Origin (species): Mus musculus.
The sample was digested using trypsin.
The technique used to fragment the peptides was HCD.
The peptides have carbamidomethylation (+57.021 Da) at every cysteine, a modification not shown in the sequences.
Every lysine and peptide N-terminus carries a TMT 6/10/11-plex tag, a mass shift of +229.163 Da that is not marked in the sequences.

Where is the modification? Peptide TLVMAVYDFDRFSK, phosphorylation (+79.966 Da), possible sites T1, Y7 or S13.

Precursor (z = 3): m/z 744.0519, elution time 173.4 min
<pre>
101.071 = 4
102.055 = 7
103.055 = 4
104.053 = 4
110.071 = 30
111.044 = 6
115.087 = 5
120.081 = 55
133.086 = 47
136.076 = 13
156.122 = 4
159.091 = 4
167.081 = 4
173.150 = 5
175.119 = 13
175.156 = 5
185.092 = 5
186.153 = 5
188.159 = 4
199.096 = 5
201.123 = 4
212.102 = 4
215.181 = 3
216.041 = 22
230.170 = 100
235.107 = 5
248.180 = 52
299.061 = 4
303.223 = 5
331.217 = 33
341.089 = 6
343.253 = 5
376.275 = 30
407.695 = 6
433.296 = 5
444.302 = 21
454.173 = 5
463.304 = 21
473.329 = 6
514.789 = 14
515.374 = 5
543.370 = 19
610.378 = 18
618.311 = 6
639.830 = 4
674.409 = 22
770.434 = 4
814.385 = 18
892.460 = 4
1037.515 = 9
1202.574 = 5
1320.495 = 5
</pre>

The modified site is Y7, giving TLVMAVY[+79.9663]DFDRFSK. Ion evidence (b1 at 331.217, b2 at 444.302 and b4 at 674.409) fits Y7, not T1. There is a fit between y2 at 463.304, y6^2 at 514.789 and y3 at 610.378 and Y7, and none between y2 at 463.304, y6^2 at 514.789 and y3 at 610.378 and S13.

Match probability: 0.99
Peak labels: 104.053 -> M immonium, 120.081 -> F immonium, 136.076 -> Y immonium, 216.041 -> Y(ph) immonium, 230.170 -> tag ion, 303.223 -> a1, 331.217 -> b1, 376.275 -> y1, 444.302 -> b2, 463.304 -> y2, 514.789 -> y6^2, 515.374 -> a3, 543.370 -> b3, 610.378 -> y3, 674.409 -> b4, 1202.574 -> b8